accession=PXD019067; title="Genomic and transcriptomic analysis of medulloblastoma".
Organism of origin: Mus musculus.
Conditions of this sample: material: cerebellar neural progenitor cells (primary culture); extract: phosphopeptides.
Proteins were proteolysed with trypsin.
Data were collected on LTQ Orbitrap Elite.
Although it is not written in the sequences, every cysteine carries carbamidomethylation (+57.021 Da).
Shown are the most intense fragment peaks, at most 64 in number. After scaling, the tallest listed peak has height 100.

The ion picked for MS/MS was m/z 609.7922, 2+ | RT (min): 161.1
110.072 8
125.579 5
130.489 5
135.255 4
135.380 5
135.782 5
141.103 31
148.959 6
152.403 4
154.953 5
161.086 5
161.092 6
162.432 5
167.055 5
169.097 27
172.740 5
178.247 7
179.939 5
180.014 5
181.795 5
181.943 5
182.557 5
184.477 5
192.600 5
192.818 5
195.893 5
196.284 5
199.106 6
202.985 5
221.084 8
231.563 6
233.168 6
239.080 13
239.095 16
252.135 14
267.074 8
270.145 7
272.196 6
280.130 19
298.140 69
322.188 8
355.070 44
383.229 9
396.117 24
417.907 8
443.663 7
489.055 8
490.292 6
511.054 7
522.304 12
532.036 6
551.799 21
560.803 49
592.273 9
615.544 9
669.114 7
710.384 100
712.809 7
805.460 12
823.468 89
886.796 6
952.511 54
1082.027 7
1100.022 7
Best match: S[+79.9663]VELTSSLFR
Confidence: 99%
Could also be: none found
PTMs: phosphorylation on S1
Chemical formula: C50H84N13O20P
Error: +0.4 ppm
Share of listed intensity explained: 53%
Cleavages seen: 5 of 9
Species: Mus musculus
Measured neutral mass: 1217.570 Da
Specificity: one end was not made by the enzyme
Peak annotations:
169.10  b2-98
239.08  a2
267.07  b2
298.14  b3-98
322.19  y2
396.12  b3
522.30  y4
560.80  p-98^2
710.38  y6
805.46  y7-18
823.47  y7
952.51  y8